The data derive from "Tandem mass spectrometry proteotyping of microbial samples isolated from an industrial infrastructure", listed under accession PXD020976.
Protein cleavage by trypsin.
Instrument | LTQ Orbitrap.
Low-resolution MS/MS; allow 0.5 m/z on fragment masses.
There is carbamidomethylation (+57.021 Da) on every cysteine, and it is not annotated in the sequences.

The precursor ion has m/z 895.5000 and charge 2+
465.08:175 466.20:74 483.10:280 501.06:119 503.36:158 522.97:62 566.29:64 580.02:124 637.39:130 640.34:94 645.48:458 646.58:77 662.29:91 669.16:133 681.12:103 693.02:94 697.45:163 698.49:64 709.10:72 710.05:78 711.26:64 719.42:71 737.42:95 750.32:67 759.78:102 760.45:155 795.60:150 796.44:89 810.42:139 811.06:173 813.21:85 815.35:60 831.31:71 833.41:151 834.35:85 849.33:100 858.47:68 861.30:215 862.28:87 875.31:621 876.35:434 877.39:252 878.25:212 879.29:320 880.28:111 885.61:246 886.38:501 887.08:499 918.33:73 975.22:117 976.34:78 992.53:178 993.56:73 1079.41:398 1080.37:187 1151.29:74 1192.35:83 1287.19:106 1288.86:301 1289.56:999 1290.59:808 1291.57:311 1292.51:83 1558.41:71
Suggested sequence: VATTGAPISVPVGHGTLGR
Est. probability: 0.99
Modifications: none
Molecular formula: C78H132N24O24
Explained intensity: 40%
Cleavages seen: 8 of 18
From protein: ATP synthase subunit beta (atpD, A0AAW4QE12)
Location: 77-95
Fragment ions:
465.08 175 ?
466.20 74 ?
483.10 280 b6-H2O
501.06 119 b6
503.36 158 y5
522.97 62 ?
566.29 64 ?
580.02 124 ?
637.39 130 ?
640.34 94 y6
645.48 458 y13^2
646.58 77 ?
662.29 91 ?
669.16 133 ?
681.12 103 y14^2
693.02 94 ?
697.45 163 y7
698.49 64 y7 isotope
709.10 72 ?
710.05 78 ?
711.26 64 ?
719.42 71 ?
737.42 95 ?
750.32 67 ?
759.78 102 ?
760.45 155 ?
795.60 150 ?
796.44 89 ?
810.42 139 y17^2
811.06 173 ?
813.21 85 ?
815.35 60 ?
831.31 71 ?
833.41 151 ?
834.35 85 ?
849.33 100 ?
858.47 68 ?
861.30 215 ?
862.28 87 ?
875.31 621 ?
876.35 434 ?
877.39 252 ?
878.25 212 ?
879.29 320 ?
880.28 111 ?
885.61 246 ?
886.38 501 parent-H2O^2
887.08 499 ?
918.33 73 ?
975.22 117 ?
976.34 78 ?
992.53 178 y10
993.56 73 y10 isotope
1079.41 398 y11
1080.37 187 y11 isotope
1151.29 74 ?
1192.35 83 ?
1287.19 106 ?
1288.86 301 ?
1289.56 999 y13
1290.59 808 y13 isotope
1291.57 311 ?
1292.51 83 ?
1558.41 71 ?